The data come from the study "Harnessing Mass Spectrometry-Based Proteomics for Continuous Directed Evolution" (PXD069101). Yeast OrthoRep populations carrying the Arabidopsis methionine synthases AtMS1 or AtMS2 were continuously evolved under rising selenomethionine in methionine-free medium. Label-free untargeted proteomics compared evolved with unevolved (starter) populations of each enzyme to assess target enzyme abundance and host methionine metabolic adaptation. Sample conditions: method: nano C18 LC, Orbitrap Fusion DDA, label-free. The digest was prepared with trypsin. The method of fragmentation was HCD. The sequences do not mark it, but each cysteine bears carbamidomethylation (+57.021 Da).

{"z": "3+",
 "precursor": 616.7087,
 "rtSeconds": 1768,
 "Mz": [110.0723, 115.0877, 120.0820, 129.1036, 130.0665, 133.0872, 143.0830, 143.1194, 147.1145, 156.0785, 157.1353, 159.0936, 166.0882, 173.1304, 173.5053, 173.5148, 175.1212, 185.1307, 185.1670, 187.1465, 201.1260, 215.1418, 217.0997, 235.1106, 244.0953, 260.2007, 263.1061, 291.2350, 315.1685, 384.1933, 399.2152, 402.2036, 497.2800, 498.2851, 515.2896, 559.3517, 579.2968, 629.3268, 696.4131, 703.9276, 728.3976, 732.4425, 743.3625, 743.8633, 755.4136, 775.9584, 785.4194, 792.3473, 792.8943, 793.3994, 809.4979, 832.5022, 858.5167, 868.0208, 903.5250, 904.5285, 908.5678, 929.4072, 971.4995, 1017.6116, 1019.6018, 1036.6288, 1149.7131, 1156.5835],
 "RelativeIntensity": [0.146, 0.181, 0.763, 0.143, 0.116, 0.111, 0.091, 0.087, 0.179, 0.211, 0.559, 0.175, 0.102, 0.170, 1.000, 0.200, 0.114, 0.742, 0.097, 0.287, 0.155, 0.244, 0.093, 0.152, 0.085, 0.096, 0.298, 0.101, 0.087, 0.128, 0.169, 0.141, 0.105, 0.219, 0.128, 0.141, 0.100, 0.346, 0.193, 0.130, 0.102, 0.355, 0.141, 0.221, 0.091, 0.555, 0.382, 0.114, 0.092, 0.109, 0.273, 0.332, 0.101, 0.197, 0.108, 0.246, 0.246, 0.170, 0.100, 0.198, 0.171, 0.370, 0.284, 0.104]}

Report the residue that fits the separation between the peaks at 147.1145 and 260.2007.
The separation is 113.0862, consistent with leucine or isoleucine (L/I) at residue mass 113.0841.

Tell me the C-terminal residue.
K (lysine).

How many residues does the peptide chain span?
Its length is 18 residues.

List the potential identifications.
IALSGGSLIQVLHEGLLK
Confidence: firm
Other possibilities: -

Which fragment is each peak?
147.1145 y1
260.2007 y2
187.1465 y3++
559.3517 y5
696.4131 y6
809.4979 y7
908.5678 y8
1036.6288 y9
1149.7131 y10
703.9276 y13++
732.4425 y14++
775.9584 y15++
832.5022 y16++
868.0208 y17++
185.1307 b2
129.1036 y1-H2O
1019.6018 y9-NH3
157.1353 a2
315.1685 int(LSGG)
110.0723 H immonium

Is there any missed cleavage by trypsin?
No, none.